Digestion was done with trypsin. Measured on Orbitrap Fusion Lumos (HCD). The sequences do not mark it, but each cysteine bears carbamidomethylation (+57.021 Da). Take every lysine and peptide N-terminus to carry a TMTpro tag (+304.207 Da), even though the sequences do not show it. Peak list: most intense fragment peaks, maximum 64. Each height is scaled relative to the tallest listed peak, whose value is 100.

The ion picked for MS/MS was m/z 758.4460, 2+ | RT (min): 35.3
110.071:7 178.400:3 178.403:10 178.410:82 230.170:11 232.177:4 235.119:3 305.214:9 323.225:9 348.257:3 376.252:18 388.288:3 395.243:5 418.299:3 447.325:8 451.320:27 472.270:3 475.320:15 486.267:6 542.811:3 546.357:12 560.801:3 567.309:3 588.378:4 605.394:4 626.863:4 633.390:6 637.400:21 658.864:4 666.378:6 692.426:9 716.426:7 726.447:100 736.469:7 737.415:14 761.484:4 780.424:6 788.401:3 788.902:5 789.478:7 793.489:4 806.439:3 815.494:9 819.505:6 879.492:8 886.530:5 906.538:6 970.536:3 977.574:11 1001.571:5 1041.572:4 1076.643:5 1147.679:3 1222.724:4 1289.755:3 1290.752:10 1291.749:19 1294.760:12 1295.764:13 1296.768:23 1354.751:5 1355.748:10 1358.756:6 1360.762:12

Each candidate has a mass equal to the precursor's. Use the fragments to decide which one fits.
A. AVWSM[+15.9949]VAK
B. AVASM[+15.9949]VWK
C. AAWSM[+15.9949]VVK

B, peptide AVASM[+15.9949]VWK. Matched b and y ions stand at 4 for A, 11 for B and 2 for C.

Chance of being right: 99%
Identified fragments: 305.214 is cleaved tag, 348.257 is a1, 376.252 is b1, 447.325 is a2, 451.320 is y1, 475.320 is b2, 546.357 is b3, 605.394 is a4, 633.390 is b4, 637.400 is y2, 716.426 is b5-CH4SO, 726.447 is p-CH4SO²⁺, 736.469 is y3, 780.424 is b5, 815.494 is b6-CH4SO, 819.505 is y4-CH4SO, 879.492 is b6, 906.538 is y5-CH4SO, 970.536 is y5, 977.574 is y6-CH4SO, 1001.571 is b7-CH4SO, 1041.572 is y6, 1076.643 is y7-CH4SO